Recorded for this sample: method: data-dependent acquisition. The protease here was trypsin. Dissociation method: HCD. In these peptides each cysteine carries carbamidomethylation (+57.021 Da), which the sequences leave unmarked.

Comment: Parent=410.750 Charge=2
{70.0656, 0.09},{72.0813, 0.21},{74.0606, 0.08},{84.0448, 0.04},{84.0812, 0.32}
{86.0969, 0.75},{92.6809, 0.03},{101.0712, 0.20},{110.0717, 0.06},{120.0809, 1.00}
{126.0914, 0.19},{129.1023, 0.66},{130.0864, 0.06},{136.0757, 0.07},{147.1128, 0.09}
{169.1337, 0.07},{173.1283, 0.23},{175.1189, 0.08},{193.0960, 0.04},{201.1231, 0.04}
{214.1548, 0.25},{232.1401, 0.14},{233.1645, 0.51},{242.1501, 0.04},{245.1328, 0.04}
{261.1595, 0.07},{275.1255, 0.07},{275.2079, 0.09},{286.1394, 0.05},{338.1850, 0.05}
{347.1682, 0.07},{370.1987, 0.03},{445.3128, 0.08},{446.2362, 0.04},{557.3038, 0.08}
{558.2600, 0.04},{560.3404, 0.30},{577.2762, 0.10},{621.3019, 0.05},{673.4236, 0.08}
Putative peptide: FIDGLKK
How sure: leaning
Alternative assignments: FIN(+0.98)GLKK (doubtful)
Another sequence also explains some of the peaks.
Measured neutral mass: 819.485 Da
Peaks accounted for, taking the likeliest candidate: 84.0812 = Imm-K-NH3, 86.0969 = Imm-L/I, 120.0809 = Imm-F, 129.1023 = y1-H2O, 130.0864 = y1-NH3, 147.1128 = y1, 233.1645 = a2, 261.1595 = b2, 275.2079 = y2, 286.1394 = int. IDG, 445.3128 = y4, 560.3404 = y5, 673.4236 = y6